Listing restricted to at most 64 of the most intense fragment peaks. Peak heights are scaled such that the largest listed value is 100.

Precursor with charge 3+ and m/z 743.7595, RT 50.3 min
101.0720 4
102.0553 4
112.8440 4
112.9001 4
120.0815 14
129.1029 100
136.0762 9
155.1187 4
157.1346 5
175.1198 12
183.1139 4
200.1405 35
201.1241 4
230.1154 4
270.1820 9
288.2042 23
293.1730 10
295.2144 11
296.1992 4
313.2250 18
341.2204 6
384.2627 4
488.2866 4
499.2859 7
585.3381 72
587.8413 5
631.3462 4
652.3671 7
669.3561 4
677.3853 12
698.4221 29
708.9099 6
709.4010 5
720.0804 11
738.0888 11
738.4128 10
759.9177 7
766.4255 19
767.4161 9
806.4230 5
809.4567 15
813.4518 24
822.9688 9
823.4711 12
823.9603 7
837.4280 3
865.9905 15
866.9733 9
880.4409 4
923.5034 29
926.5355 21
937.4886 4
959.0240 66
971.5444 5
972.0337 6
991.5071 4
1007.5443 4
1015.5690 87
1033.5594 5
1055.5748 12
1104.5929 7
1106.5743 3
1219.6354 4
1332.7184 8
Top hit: AKLADLVKEALELDIPAELR, carrying a sodium ion in place of a proton (+21.982 Da) at an undetermined site
Match confidence: 90%
Source protein: Pyruvate:ferredoxin oxidoreductase (poR, Q726T1)
Residues: 888-907
Species: Nitratidesulfovibrio vulgaris
Measured neutral mass: 2228.257 Da
What each peak is: 175.1198 y1; 288.2042 y2; 488.2866 y4; 585.3381 y5; 293.1730 y5++; 698.4221 y6; 813.4518 y7; 926.5355 y8; 1055.5748 y9; 759.9177 y13++; 809.4567 y14++; 865.9905 y15++; 923.5034 y16++; 959.0240 y17++; 1015.5690 y18++; 720.0804 y19+++; 200.1405 b2; 313.2250 b3; 384.2627 b4; 499.2859 b5; 587.8413 b11++; 652.3671 b12++; 708.9099 b13++; 766.4255 b14++; 822.9688 b15++; 971.5444 b18++; 183.1139 b2-NH3; 295.2144 b3-H2O; 296.1992 b3-NH3; 738.0888 parent-NH3+++; 102.0553 imm(E); 823.4711 b15++ 13C

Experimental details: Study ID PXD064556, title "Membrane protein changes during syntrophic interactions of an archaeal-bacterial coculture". The study's record names Nitratidesulfovibrio vulgaris str. Hildenborough and Methanococcus maripaludis S2. Recorded for this sample: material: whole cells; medium: CCMA medium, anaerobic, 37 °C; time: stationary phase. The peptides result from digestion with trypsin. Recorded with HCD fragmentation (instrument: Orbitrap Exploris 480).